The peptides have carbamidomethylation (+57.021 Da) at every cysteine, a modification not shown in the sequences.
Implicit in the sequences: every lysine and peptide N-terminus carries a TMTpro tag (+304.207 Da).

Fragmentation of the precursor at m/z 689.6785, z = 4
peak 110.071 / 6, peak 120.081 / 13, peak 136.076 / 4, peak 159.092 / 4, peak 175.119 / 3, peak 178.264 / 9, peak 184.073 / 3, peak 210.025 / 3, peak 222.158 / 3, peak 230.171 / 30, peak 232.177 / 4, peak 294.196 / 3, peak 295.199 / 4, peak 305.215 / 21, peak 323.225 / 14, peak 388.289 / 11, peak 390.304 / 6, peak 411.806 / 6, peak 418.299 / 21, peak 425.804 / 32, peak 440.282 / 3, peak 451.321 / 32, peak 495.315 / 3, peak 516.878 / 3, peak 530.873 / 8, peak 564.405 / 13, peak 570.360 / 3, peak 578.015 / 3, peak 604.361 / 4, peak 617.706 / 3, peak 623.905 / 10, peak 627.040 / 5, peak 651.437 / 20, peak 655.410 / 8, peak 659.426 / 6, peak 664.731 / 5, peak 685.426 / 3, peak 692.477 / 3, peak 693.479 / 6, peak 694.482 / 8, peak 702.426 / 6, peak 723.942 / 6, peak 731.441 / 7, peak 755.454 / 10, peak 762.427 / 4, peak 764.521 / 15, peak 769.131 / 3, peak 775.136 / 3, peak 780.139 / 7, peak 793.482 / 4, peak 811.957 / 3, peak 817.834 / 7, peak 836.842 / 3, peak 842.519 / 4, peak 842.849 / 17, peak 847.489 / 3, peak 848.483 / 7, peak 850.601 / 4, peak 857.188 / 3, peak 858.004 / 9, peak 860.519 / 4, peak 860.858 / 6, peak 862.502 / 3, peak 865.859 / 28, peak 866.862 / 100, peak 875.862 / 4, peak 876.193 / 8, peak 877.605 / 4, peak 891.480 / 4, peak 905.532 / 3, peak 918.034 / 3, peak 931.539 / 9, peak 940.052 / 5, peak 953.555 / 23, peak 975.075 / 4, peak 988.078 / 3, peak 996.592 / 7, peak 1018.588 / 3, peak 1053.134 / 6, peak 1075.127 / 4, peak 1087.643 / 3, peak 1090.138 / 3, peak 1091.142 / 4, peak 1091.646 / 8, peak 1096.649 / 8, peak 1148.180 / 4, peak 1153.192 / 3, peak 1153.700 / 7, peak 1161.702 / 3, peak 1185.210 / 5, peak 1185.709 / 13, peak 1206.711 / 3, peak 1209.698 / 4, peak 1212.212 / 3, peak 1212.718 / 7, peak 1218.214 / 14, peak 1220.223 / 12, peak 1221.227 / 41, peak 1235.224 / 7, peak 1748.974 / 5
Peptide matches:
  LKPLGEAEREFILSLK, 0.99
Mods: only the fixed ones | Mass error: +0.7 ppm | Explained intensity: 42% | Precursor neutral mass: 2754.685 Da | Order not shown by the fragments: P3-L4, G5-E6, R9-E10
Peak annotations:
451.321  y1
564.405  y2
651.437  y3
764.521  y4
877.605  y5
655.410  y8^2+
755.454  y10^2+
848.483  y12^2+
953.555  y14^2+
780.139  y15^3+
418.299  b1
850.601  b2
425.804  b2^2+
530.873  b4^2+
623.905  b6^2+
659.426  b7^2+
723.942  b8^2+
578.015  b10^3+
940.052  b11^2+
627.040  b11^3+
996.592  b12^2+
664.731  b12^3+
1053.134  b13^2+
702.426  b13^3+
1096.649  b14^2+
731.441  b14^3+
1153.192  b15^2+
769.131  b15^3+
793.482  b9-NH3^2+
858.004  b10-NH3^2+
931.539  b11-NH3^2+
988.078  b12-NH3^2+
1087.643  b14-H2O^2+
390.304  a1
685.426  precursor-NH3^4+
120.081  imm(F)
305.215  intact tag
1153.700  b15^2+ M+1

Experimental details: The sample originates from Mus musculus. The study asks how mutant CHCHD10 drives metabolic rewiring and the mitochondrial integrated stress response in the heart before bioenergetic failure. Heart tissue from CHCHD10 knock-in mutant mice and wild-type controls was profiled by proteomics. Experimental condition: material: heart. Protease used: trypsin. Spectra were acquired by HCD fragmentation; the instrument was Orbitrap Fusion Lumos.